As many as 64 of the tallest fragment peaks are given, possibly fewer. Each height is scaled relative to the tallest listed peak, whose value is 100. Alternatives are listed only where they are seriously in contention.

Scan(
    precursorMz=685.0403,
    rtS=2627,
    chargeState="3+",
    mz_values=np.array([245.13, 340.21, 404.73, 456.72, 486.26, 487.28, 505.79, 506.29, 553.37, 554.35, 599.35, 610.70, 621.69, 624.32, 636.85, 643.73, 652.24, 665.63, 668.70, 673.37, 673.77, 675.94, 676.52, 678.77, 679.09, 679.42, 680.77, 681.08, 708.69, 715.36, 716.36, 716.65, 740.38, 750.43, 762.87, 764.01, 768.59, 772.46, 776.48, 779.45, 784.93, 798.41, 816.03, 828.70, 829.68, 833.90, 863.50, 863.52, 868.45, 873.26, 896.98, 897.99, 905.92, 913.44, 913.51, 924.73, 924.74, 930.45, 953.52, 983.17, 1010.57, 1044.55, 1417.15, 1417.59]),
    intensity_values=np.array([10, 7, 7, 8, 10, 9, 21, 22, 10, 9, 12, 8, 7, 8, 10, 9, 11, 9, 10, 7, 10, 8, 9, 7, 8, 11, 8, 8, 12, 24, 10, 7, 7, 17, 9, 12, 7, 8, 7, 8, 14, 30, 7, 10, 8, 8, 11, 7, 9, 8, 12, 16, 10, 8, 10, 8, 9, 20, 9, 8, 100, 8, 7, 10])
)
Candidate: PFVELETNLPASRIPAGLE
Assignment confidence: 99%
Chemical formula: C93H149N23O29 | Theoretical neutral mass: 2052.0892 Da | Precursor mass error: +4.8 ppm | Share of listed intensity explained: 38% | Source protein: D-dopachrome decarboxylase (Ddt, O35215) | Protein positions: 2-20 | Species: Mus musculus
Peak identities: 245.13 (b2) | 486.26 (y5) | 505.79 (y10^2) | 506.29 (y10^2 13C) | 599.35 (y6) | 715.36 (b6) | 798.41 (b7-H2O) | 896.98 (b17^2) | 913.44 (b8-NH3) | 913.51 (y9) | 930.45 (b8) | 953.52 (b18^2) | 1010.57 (y10)

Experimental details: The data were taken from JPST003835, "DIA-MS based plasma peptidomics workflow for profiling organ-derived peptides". Sample organism: Mus musculus. No protease was added before measurement. Analysis was carried out on timsTOF HT.